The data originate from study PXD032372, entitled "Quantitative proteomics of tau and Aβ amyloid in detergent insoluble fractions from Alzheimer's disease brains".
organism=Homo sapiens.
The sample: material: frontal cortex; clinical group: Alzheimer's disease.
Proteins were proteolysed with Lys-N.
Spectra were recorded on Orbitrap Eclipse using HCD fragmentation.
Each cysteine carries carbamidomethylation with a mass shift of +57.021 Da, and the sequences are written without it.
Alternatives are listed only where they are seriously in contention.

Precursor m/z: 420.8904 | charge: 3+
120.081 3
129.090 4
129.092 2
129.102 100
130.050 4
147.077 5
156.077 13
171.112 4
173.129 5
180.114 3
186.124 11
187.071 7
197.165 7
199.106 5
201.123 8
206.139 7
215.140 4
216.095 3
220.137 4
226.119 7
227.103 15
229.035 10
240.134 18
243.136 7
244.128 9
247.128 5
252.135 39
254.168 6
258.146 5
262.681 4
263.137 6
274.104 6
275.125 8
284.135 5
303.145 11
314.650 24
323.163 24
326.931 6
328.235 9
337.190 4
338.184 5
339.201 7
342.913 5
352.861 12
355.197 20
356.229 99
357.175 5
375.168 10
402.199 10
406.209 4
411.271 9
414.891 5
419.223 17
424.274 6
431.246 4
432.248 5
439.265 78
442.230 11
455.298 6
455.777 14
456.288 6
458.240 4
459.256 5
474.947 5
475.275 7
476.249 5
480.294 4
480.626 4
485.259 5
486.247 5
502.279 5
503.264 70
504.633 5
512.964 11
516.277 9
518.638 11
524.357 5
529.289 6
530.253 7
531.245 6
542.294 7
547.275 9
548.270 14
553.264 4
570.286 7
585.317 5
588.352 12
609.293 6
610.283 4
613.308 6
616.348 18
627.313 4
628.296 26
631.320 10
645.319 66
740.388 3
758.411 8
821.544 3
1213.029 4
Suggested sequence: KGGIM[Oxidation]LPEKSQG
How sure: near certain
Not ruled out: none close
Molecular formula: C53H93N15O18S
Calculated mass: 1259.6544 Da
Mass error: -4.0 ppm
Intensity explained: 58%
Bond coverage: 7 of 11
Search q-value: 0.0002
Precursor neutral mass: 1259.649 Da
Stretches of unproven order: K1-G2, G3-I4, K9-S10, Q11-G12
Annotation:
356.229  b4
439.265  b5-CH4SO
503.264  b5
645.319  y6
252.135  b5++
628.296  y6-NH3
314.650  y6-NH3++
323.163  y6++
355.197  internal PEK
616.348  b6
240.134  internal EK-H2O
419.223  y4
227.103  internal PE
548.270  y5
588.352  a6
442.230  internal PEKS
186.124  b2
402.199  y4-NH3
375.168  internal GGIM[Oxidation]
328.235  a4
758.411  y7
339.201  b4-NH3
530.253  y5-H2O
187.071  y2-NH3
570.286  internal PEKSQ
226.119  b3-NH3
274.104  y3-NH3
529.289  b10++
531.245  y5-NH3
414.891  precursor-H2O+++
199.106  internal PE-CO
258.146  internal EK
627.313  y6-H2O
171.112  internal GI
740.388  y7-H2O